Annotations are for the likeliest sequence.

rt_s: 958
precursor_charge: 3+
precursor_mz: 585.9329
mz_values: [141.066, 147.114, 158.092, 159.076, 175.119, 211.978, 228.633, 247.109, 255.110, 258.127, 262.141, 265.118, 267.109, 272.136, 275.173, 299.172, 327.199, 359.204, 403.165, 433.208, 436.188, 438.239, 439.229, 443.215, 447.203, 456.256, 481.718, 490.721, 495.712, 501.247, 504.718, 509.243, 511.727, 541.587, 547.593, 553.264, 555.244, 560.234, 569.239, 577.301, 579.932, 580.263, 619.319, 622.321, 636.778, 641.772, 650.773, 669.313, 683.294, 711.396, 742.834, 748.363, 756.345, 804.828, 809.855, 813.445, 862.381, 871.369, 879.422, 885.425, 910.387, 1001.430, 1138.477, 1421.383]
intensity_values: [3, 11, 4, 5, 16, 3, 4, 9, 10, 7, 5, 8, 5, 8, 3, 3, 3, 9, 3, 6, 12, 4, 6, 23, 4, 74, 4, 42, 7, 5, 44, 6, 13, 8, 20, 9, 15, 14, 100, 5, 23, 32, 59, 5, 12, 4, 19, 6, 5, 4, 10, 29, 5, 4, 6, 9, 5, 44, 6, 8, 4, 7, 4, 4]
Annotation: y1-NH3+ 158.092, y1+ 175.119, y4++ 228.633, b2-NH3+ 255.110, int HE 267.109, b2+ 272.136, y3+ 359.204, b7++ 436.188, y4-NH3+ 439.229, y7++ 443.215, y4+ 456.256, b8-H2O++ 495.712, b8++ 504.718, y13+++ 547.593, b9-H2O++ 560.234, b9++ 569.239, prec-H2O+++ 579.932, prec-NH3+++ 580.263, y5+ 619.319, b10-H2O++ 641.772, b10++ 650.773, b5+ 669.313, y12++ 742.834, y6+ 748.363, b6+ 756.345, b7+ 871.369, y7+ 885.425
Putative IDs:
* DRPHYSDHEYPPSR	99%
Molecular formula: C76H106N24O25
Calculated mass: 1754.7761 Da
Mass error: +0.4 ppm
Share of listed intensity explained: 70%
Bonds covered: 10 of 13
Measured neutral mass: 1754.777 Da
Residues the ladder does not order: P3-Y5, P12-S13

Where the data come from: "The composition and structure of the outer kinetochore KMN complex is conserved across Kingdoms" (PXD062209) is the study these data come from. The sample was obtained from Arabidopsis thaliana. Experimental condition: material: cell suspension culture; extract: GSrhino affinity purification, on-bead digest. Digestion was done with trypsin. Mass spectrometer: Q Exactive.